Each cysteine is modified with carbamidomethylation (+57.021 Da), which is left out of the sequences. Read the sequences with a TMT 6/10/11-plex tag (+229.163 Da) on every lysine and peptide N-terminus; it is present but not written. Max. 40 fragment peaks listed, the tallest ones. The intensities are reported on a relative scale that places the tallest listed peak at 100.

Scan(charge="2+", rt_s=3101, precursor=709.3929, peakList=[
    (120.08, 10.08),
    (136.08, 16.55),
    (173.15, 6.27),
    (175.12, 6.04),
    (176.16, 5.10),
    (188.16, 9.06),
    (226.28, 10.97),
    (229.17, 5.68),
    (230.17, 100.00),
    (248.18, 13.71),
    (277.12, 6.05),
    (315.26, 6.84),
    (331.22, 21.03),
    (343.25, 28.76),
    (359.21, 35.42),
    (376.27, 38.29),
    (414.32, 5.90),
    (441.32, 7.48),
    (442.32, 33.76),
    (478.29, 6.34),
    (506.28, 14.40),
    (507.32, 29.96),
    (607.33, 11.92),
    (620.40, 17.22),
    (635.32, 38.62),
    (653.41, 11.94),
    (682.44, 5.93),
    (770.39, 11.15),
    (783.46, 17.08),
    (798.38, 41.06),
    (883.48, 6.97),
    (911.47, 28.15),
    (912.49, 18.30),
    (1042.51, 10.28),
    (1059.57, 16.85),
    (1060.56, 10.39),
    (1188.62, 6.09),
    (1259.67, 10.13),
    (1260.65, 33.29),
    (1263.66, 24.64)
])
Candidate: EFEYLMK, firm
Monoisotopic mass: 1416.7729 Da
Precursor error: -1.1 ppm
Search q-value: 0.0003
Protein's organism: Homo sapiens
Residues whose order the peaks leave open: none
Fragment annotation: 376.27 = y1 +K; 507.32 = y2 +M; 620.40 = y3 +L; 783.46 = y4 +Y; 1059.57 = y6 +FE; 359.21 = b1 +E; 506.28 = b2 +F; 635.32 = b3 +E; 798.38 = b4 +Y; 911.47 = b5 +L; 1042.51 = b6 +M; 331.22 = a1; 478.29 = a2; 607.33 = a3; 770.39 = a4; 883.48 = a5; 277.12 = FE internal; 120.08 = Imm-F; 136.08 = Imm-Y; 230.17 = cleaved tag

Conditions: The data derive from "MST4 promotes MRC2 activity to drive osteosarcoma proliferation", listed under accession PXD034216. The sample analysed here came from Homo sapiens. Experimental condition: strain: SaOS-2; material: osteosarcoma cells; tmt mix: MST4 overexpression and empty vector control, three replicates each. The protease here was trypsin. Setup: Orbitrap Fusion, HCD.